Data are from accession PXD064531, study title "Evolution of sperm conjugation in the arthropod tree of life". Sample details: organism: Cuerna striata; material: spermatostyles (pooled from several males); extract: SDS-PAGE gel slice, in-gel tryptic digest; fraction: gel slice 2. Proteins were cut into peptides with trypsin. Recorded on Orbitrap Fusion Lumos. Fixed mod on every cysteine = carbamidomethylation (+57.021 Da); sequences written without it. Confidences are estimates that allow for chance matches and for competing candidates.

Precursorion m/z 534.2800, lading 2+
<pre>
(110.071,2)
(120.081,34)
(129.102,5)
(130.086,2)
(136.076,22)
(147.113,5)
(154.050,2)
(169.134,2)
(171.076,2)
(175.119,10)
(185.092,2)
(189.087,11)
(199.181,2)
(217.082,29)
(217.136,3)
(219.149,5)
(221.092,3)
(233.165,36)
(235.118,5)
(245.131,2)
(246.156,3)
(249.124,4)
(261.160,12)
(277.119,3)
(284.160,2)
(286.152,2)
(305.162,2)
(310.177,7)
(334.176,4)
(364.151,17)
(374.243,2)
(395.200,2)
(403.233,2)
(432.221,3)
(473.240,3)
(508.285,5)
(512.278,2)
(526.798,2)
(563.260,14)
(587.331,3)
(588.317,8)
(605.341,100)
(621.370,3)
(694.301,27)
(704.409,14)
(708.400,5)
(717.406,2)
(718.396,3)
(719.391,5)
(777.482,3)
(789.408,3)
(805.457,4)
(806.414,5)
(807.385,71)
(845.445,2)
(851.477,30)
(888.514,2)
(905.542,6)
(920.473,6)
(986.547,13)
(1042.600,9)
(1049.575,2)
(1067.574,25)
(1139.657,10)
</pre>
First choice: SEFVPSVFR (prob. 0.99)
PTMs: none | Theoretical neutral mass: 1066.5447 Da | Precursor error: +0.7 ppm | Explained intensity: 44% | Observed mass: 1066.545 Da | Order not fixed by the main ion series: S1-E2, S6-F8
Marked peaks:
<pre>
(110.071,2) (?)
(120.081,34) (imm. F)
(129.102,5) (?)
(130.086,2) (?)
(136.076,22) (?)
(147.113,5) (?)
(154.050,2) (?)
(169.134,2) (?)
(171.076,2) (?)
(175.119,10) (y1+)
(185.092,2) (internal-PS)
(189.087,11) (a2+)
(199.181,2) (?)
(217.082,29) (b2+)
(217.136,3) (?)
(219.149,5) (?)
(221.092,3) (?)
(233.165,36) (?)
(235.118,5) (?)
(245.131,2) (?)
(246.156,3) (?)
(249.124,4) (internal-EF-CO)
(261.160,12) (?)
(277.119,3) (internal-EF)
(284.160,2) (internal-VPS)
(286.152,2) (?)
(305.162,2) (y2-NH3+)
(310.177,7) (?)
(334.176,4) (internal-SVF)
(364.151,17) (b3+)
(374.243,2) (?)
(395.200,2) (?)
(403.233,2) (?)
(432.221,3) (?)
(473.240,3) (internal-EFVP)
(508.285,5) (y4+)
(512.278,2) (?)
(526.798,2) (?)
(563.260,14) (?)
(587.331,3) (y5-H2O+)
(588.317,8) (y5-NH3+)
(605.341,100) (y5+)
(621.370,3) (?)
(694.301,27) (?)
(704.409,14) (y6+)
(708.400,5) (?)
(717.406,2) (?)
(718.396,3) (?)
(719.391,5) (?)
(777.482,3) (?)
(789.408,3) (?)
(805.457,4) (?)
(806.414,5) (?)
(807.385,71) (?)
(845.445,2) (?)
(851.477,30) (y7+)
(888.514,2) (?)
(905.542,6) (?)
(920.473,6) (?)
(986.547,13) (?)
(1042.600,9) (?)
(1049.575,2) (?)
(1067.574,25) (?)
(1139.657,10) (?)
</pre>